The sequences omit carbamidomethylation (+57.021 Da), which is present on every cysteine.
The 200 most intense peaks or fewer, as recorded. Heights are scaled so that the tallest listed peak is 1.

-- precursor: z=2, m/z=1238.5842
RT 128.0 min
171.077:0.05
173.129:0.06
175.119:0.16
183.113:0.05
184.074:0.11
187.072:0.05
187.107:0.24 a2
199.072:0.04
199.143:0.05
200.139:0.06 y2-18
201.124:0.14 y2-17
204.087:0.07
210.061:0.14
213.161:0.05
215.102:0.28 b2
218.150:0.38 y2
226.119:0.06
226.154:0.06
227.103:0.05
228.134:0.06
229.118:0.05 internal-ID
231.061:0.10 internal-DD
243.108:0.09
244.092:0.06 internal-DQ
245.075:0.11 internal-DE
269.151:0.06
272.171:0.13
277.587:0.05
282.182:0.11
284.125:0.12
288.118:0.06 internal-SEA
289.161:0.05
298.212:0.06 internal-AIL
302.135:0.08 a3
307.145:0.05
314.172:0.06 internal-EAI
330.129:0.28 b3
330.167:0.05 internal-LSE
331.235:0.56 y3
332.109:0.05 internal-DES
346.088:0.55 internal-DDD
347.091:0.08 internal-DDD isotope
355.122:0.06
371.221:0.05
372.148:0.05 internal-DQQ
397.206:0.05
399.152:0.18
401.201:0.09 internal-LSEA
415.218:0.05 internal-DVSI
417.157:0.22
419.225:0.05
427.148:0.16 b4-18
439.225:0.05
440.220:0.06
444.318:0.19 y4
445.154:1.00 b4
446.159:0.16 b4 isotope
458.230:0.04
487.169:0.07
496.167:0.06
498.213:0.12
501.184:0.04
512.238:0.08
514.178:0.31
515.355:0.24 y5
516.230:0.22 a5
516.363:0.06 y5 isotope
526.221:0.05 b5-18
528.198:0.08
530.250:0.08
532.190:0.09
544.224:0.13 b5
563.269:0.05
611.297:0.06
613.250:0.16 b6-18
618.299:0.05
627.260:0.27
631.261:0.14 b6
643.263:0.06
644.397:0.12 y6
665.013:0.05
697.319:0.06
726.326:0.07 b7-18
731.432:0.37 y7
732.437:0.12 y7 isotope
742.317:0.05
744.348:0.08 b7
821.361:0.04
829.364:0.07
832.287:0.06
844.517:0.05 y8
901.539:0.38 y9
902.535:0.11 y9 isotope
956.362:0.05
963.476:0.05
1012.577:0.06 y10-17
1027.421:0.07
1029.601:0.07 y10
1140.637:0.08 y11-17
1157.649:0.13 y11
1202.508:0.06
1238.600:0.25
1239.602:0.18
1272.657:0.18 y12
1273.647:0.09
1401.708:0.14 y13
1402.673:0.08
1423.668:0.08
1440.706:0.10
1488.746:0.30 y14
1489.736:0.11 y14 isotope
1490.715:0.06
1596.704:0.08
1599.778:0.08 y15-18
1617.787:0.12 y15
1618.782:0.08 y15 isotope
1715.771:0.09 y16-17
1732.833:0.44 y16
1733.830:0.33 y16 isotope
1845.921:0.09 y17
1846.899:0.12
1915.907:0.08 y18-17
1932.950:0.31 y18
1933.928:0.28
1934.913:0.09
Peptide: VDDDVSIDESEDQQGLSEAILAK
Match probability: 99%
Modified residues: none
Backbone bonds with an ion: 20 of 22
From protein: Pre-mRNA-processing factor 19 (prp-19, Q10051)
Location: 143-165
Taxon: Caenorhabditis elegans
Neutral mass: 2475.154 Da
Order not shown by the fragments: V1-D2, A22-K23

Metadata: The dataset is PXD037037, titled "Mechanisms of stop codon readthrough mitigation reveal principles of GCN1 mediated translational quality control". Species listed for the study: Caenorhabditis elegans and Homo sapiens. Proteins were proteolysed with trypsin. How were the spectra acquired? On Q Exactive HF, using HCD.